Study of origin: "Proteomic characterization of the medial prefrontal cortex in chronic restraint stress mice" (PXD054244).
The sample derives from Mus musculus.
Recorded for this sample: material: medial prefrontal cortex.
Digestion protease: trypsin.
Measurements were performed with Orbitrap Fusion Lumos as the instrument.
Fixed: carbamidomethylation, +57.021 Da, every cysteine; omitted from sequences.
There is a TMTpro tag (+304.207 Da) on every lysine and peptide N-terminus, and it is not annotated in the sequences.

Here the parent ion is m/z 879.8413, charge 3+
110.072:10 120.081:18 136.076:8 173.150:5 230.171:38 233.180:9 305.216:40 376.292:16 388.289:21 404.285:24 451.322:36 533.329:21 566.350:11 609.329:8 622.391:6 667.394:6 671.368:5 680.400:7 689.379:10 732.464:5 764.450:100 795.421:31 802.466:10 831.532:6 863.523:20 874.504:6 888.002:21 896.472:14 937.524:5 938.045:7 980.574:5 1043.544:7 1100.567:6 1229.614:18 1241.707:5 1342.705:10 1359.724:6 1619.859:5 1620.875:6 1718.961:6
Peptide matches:
* VEFDTFGELKVPTDK | 99%
Mods: only the fixed ones; Chemical formula: C103[13C]21H196N20[15N]6O35; Theoretical neutral mass: 2636.4883 Da; Precursor error: +5.2 ppm; Matched intensity: 70%; Bonds covered: 14 of 14; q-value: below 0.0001; Protein match: Fumarate hydratase, mitochondrial (Fh, P97807); Species: Mus musculus; Order not shown by the fragments: none
Assigned peaks:
mz,ion
120.081,immonium F
305.216,tag ion
376.292,a1
404.285,b1
451.322,y1
533.329,b2
566.350,y2
667.394,y3
680.400,b3
732.464,int GELK
764.450,y4
795.421,b4
863.523,y5
888.002,b10^2
896.472,b5
937.524,b11^2
1043.544,b6
1100.567,b7
1229.614,b8
1342.705,b9